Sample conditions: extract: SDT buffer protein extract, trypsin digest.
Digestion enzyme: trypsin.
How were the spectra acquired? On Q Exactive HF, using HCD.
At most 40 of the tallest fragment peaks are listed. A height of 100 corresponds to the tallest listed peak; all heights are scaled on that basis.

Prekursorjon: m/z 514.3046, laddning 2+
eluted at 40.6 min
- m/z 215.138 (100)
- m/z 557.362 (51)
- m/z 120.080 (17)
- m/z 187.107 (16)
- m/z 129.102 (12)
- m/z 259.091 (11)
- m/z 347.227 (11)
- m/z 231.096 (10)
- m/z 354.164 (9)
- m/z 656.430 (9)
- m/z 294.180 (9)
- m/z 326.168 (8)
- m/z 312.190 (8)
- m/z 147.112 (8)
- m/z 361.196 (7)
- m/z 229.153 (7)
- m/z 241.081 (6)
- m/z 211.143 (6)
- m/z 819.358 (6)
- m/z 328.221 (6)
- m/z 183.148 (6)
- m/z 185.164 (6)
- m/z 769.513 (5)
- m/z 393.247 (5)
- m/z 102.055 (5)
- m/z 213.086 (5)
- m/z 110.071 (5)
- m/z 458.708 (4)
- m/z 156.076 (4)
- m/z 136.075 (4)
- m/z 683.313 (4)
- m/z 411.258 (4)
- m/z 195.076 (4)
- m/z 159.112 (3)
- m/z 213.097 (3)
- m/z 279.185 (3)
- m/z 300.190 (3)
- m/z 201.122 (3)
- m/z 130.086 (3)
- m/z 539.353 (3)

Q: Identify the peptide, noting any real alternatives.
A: EEIVPITVK - 99%

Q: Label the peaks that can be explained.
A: 102.055 a1 | 129.102 y1-H2O | 130.086 y1-NH3 | 147.112 y1 | 229.153 y2-NH3 | 231.096 a2 | 241.081 b2-H2O | 259.091 b2 | 279.185 y5²⁺ | 294.180 int. PIT-H2O | 312.190 int. PIT | 347.227 y3 | 354.164 b3-H2O | 411.258 int. VPIT | 539.353 y5-H2O | 557.362 y5 | 656.430 y6 | 769.513 y7